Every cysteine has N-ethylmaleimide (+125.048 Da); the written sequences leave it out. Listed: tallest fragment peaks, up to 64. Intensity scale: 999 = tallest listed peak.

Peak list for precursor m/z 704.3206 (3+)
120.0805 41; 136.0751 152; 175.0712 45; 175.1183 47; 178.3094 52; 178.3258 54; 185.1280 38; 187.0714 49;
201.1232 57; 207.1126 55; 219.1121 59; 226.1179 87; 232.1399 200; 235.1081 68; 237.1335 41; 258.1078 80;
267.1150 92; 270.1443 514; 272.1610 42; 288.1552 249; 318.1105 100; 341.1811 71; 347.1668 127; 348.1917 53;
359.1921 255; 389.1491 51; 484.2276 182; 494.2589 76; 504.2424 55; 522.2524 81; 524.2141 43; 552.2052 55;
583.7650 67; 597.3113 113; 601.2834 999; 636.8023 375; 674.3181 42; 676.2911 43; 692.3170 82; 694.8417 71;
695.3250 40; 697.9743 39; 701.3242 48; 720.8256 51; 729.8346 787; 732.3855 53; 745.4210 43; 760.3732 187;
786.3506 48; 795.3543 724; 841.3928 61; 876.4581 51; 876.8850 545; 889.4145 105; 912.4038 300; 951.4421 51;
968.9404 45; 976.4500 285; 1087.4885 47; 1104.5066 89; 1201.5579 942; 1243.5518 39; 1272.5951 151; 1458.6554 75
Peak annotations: 136.0751 Imm-Y, 175.0712 b2, 175.1183 y1, 185.1280 internal LA, 187.0714 internal GE, 201.1232 internal SL, 207.1126 internal AY-CO, 226.1179 internal PQ, 232.1399 y2, 235.1081 internal AY, 258.1078 internal GEA, 270.1443 b3-H2O, 272.1610 internal SLA, 288.1552 b3, 318.1105 internal MGE, 341.1811 b4-H2O, 347.1668 y3, 348.1917 internal LAY, 359.1921 b4, 389.1491 internal MGEA, 484.2276 y4, 494.2589 a5, 504.2424 b5-H2O, 522.2524 b5, 597.3113 y5, 601.2834 y10++, 636.8023 y11++, 701.3242 y12++, 720.8256 y13-H2O++, 729.8346 y13++, 760.3732 y6, 786.3506 y14-H2O++, 795.3543 y14++, 876.8850 y15++, 889.4145 y7, 912.4038 y16++, 976.4500 y8, 1087.4885 y9-NH3, 1104.5066 y9, 1201.5579 y10, 1272.5951 y11, 1458.6554 y13
Peptide call: SSLAYMGEAPQSEYLHDGR
Chance of being right: 99%
Elemental formula: C90H135N25O32S
Theoretical neutral mass: 2109.9426 Da
Bonds covered: 17 of 18
Neutral mass: 2109.940 Da

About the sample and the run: Organisms in this study: Yarrowia lipolytica and Rhodotorula toruloides. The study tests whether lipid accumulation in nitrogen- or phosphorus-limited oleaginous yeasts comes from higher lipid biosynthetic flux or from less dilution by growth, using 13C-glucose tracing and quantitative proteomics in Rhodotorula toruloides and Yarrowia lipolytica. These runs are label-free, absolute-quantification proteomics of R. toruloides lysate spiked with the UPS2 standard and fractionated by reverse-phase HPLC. Sample conditions: strain: IFO0880; material: cells; method: label-free data-dependent acquisition, Orbitrap Fusion Lumos. Protease used: trypsin. Fragmentation method: HCD.